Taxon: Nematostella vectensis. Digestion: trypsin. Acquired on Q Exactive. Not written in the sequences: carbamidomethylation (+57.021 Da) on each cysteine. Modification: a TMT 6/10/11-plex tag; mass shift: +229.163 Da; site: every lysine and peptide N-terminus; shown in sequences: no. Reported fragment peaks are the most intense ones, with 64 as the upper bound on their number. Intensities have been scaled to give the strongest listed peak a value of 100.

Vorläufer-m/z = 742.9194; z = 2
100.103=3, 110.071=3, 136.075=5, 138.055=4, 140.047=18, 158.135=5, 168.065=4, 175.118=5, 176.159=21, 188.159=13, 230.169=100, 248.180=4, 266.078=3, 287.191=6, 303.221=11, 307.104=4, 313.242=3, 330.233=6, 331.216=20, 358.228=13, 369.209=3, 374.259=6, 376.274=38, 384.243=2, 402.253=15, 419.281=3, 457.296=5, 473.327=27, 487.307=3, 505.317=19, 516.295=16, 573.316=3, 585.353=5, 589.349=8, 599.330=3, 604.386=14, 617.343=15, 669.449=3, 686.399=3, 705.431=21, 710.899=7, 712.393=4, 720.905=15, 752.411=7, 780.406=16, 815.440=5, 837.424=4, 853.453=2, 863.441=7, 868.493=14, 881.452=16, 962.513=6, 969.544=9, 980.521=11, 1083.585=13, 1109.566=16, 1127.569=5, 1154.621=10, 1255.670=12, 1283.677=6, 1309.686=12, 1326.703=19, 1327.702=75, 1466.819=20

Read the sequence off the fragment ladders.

The precursor's neutral mass is 1483.824 Da, given m/z 742.9194 and charge 2+.

The y ladder begins at 19.018 (water plus a proton) and is read from the C-terminus:
y1 376.274: +357.256 = K(+229.16)
y2 505.317: +129.043 = E
y3 604.386: +99.069 = V
y4 705.431: +101.045 = T
y5 868.493: +163.062 = Y
y6 969.544: +101.051 = T
y7 1083.585: +114.041 = N
y8 1154.621: +71.036 = A
End of the y ladder to MH+: 330.21 = T with the terminal +229.16

b ladder, read from the N-terminal end, beginning with a proton (1.007):
b1 331.216: +330.209 = T with the terminal +229.16
b2 402.253: +71.037 = A
b3 516.295: +114.042 = N
b4 617.343: +101.048 = T
b5 780.406: +163.063 = Y
b6 881.452: +101.046 = T
b7 980.521: +99.069 = V
b8 1109.566: +129.045 = E
From the end of the b ladder to the whole peptide (MH+, less water): 357.25 = K(+229.16)

Calculated mass 1483.829 Da; matched peptide TANTYTVEK.

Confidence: firm
Matched peaks: 136.075 is immonium Y, 230.169 is whole tag, 303.221 is a1, 331.216 is b1, 374.259 is a2, 376.274 is y1, 384.243 is b2-H2O, 402.253 is b2, 487.307 is y2-H2O, 505.317 is y2, 516.295 is b3, 589.349 is a4, 599.330 is b4-H2O, 604.386 is y3, 617.343 is b4, 705.431 is y4, 752.411 is a5, 780.406 is b5, 853.453 is a6, 863.441 is b6-H2O, 868.493 is y5, 881.452 is b6, 962.513 is b7-H2O, 969.544 is y6, 980.521 is b7, 1083.585 is y7, 1109.566 is b8, 1154.621 is y8